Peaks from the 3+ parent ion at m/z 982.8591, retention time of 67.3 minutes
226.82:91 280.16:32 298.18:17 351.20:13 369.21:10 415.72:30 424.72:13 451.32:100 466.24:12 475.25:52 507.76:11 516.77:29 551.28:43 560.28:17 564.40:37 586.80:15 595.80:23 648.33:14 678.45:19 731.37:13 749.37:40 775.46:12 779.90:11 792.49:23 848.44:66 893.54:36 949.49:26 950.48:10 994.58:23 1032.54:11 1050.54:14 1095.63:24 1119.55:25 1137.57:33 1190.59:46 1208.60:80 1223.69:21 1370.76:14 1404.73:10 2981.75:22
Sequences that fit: {"[TMTpro]-NNDTVTTSAPVTAFGATTTNNIK[TMTpro]": "very strong"}
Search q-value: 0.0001
Assignments: 451.32 y1 | 564.40 y2 | 678.45 y3 | 792.49 y4 | 893.54 y5 | 994.58 y6 | 1095.63 y7 | 1223.69 y9 | 1370.76 y10 | 648.33 b3 | 749.37 b4 | 848.44 b5 | 949.49 b6 | 1050.54 b7 | 1137.57 b8 | 1208.60 b9 | 1404.73 b11 | 775.46 y4-17 | 731.37 b4-18 | 1032.54 b7-18 | 1119.55 b8-18 | 1190.59 b9-18 | 280.16 int. PVT-18 | 298.18 int. PVT | 369.21 int. APVT

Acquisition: The digesting enzyme was trypsin. Recorded on Orbitrap Fusion Lumos.